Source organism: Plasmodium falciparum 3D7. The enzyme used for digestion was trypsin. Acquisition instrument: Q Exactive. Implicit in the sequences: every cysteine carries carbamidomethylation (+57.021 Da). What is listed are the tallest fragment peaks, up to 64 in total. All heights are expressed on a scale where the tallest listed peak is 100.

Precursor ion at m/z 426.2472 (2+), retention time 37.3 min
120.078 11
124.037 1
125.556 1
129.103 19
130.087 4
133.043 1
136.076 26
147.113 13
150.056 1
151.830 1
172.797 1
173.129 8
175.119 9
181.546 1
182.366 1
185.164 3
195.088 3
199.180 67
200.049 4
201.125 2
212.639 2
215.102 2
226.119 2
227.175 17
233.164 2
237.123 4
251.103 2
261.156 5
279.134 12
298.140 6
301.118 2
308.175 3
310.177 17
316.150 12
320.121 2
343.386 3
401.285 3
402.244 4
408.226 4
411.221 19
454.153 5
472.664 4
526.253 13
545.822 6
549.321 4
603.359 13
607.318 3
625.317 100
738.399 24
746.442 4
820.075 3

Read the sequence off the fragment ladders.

The 2+ precursor ion, m/z 426.2472, has neutral mass 850.480 Da.

In the y series, reading runs from the C-terminus and begins at water plus a proton (19.018):
y1 147.113: +128.095 = K
y2 310.177: +163.064 = Y
y3 411.221: +101.044 = T
y4 526.253: +115.032 = D
y5 625.317: +99.064 = V
y6 738.399: +113.082 = L/I
How far from the last y ion to MH+? 113.09 = L/I

This spectrum was matched to LLVDTYK, which has a computed mass of 850.480 Da. The ladders do not distinguish L from I.

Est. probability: 99%
Fragment annotation: y1 (147.11), y2 (310.18), y3 (411.22), y4 (526.25), y5 (625.32), y6 (738.40), b2 (227.18), y1-H2O (129.10), y1-NH3 (130.09), y5-H2O (607.32), a2 (199.18), internal-VD (215.10), internal-VDT-H2O (298.14), internal-VDT (316.15), immonium Y (136.08)